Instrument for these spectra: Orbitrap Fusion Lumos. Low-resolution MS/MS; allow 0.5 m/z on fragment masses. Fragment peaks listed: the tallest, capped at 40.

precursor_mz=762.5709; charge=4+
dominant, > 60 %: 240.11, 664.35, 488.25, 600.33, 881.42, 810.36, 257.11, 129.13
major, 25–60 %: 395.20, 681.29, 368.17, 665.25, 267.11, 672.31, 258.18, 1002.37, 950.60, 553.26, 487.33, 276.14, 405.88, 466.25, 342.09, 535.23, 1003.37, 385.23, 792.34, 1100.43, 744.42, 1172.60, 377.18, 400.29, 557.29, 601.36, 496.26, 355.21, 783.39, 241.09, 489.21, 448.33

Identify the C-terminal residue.
The residue is lysine (K).

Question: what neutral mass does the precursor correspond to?
Taking the proton mass 1.00728 off the m/z and then multiplying by 4 gives 3046.254 Da.

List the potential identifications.
EHQASQEAQQQQQQQGLSDQDS[Phospho]PDEK
Est. probability: 0.98

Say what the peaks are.
y1-H2O+ at 129.13, b2+ at 267.11, y2+ at 276.14, b3-H2O+ at 377.18, b3+ at 395.20, b7++ at 405.88, b4-H2O+ at 448.33, b4+ at 466.25, y4+ at 488.25, y4+ iso1 at 489.21, b5-H2O+ at 535.23, b5+ at 553.26, y5-H3PO4+ at 557.29, y6-H3PO4+ at 672.31, b6+ at 681.29, b7-H2O+ at 792.34, b7+ at 810.36, b8+ at 881.42, y9-H3PO4+ at 1002.37, y9+ at 1100.43, y11-H3PO4+ at 1172.60

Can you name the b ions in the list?
b2, b3, b4, b5, b6, b7 and b8.